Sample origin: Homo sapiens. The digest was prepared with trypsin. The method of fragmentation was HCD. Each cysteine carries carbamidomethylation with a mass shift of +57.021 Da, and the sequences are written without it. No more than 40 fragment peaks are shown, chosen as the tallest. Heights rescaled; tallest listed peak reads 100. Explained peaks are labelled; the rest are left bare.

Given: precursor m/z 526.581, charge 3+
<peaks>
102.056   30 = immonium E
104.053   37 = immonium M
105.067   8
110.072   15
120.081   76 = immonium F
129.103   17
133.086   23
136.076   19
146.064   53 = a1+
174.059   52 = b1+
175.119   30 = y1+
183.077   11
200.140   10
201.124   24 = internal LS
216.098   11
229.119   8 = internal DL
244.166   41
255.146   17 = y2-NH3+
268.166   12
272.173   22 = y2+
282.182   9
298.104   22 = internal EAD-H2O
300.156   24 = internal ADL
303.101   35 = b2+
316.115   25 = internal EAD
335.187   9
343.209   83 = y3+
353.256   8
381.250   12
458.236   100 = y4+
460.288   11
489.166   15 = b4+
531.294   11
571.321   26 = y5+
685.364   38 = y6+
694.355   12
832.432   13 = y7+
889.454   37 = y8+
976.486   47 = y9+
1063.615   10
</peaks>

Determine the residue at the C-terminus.
R = arginine.

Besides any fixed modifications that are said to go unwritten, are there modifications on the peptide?
Yep: acetylation on the N-terminus.

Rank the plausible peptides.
{"(ac)-MEADLSGFNIDAPR": 0.99}

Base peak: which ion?
m/z 458.236 corresponds to y4+, i.e. the last 4 residues (DAPR), charge 1+.

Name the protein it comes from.
Sideroflexin-2 (SFXN2, Q96NB2), residues 1 to 14.

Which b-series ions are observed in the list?
b1, b2 and b4.

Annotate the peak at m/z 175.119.
The peak at m/z 175.119 comes from y1+, that is, the last residue (R), charge 1+.